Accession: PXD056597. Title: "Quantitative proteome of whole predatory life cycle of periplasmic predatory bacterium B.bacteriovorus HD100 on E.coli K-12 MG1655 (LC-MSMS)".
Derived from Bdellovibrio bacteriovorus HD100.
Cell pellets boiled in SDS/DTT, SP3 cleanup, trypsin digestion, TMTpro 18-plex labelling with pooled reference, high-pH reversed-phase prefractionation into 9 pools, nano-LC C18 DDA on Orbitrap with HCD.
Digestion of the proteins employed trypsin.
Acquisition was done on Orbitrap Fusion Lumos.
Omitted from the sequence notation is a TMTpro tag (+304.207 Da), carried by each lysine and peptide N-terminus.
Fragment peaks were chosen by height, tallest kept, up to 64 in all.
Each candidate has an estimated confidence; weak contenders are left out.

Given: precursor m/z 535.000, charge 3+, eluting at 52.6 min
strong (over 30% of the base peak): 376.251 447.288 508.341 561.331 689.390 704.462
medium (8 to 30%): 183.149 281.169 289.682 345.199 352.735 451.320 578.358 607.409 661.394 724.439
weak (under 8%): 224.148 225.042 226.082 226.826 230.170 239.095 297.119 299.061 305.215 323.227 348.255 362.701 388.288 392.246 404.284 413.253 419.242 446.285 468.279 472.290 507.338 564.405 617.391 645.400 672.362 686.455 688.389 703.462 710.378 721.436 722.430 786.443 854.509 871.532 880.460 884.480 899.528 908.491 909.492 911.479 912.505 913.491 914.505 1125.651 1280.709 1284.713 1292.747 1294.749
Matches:
#1 AANQPIPVGK (99%)
Mods: only the fixed ones
Elemental formula: C60[13C]14H125N15[15N]4O19
Intensity explained: 65%
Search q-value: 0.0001
Measured neutral mass: 1601.978 Da
Stretches of unproven order: none
Assignments: {"intact tag": 305.22, "a1": 348.26, "y4(2+)": 352.74, "b1": 376.25, "b2": 447.29, "y1": 451.32, "y2": 508.34, "b3": 561.33, "y3": 607.41, "a4": 661.39, "b4-NH3": 672.36, "y4-H2O": 686.46, "b4": 689.39, "y4": 704.46, "b5": 786.44, "a6": 871.53, "b6": 899.53}